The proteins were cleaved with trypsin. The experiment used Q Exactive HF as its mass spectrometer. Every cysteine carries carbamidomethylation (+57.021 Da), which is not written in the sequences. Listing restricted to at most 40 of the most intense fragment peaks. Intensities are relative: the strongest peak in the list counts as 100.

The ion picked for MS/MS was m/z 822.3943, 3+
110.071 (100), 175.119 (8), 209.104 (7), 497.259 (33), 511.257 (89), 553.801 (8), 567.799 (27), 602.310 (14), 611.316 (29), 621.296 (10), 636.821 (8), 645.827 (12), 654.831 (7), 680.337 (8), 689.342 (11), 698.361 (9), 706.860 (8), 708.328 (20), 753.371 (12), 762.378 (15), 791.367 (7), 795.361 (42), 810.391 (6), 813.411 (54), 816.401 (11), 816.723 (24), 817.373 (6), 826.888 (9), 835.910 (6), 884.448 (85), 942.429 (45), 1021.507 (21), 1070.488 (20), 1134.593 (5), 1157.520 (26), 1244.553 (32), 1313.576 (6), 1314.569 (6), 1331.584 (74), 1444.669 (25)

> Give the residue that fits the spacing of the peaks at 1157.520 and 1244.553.
Observed 87.033, residue mass 87.032, matched to serine (S).

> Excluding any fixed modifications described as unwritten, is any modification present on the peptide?
No.

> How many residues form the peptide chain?
23 amino acid residues.

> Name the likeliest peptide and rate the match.
RLLEGEDAHLSSSQFSSGSQSSR [99%]

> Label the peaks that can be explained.
immonium H	110.071
y1+	175.119
internal-AH	209.104
b9++	511.257
b10++	567.799
b11-H2O++	602.310
b11++	611.316
y6+	621.296
b12-H2O++	645.827
b12++	654.831
b13-H2O++	689.342
y7+	708.328
b14-H2O++	753.371
b14++	762.378
y15++	791.367
y8+	795.361
b7+	813.411
precursor-NH3+++	816.723
y16++	826.888
b15++	835.910
b8+	884.448
y9+	942.429
b9+	1021.507
y10+	1070.488
b10+	1134.593
y11+	1157.520
y12+	1244.553
y13-H2O+	1313.576
y13-NH3+	1314.569
y13+	1331.584
y14+	1444.669

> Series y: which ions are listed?
y1, y6, y7, y8, y9, y10, y11, y12, y13, y14, y15 and y16.

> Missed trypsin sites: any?
Yes: after R1 (1 in all).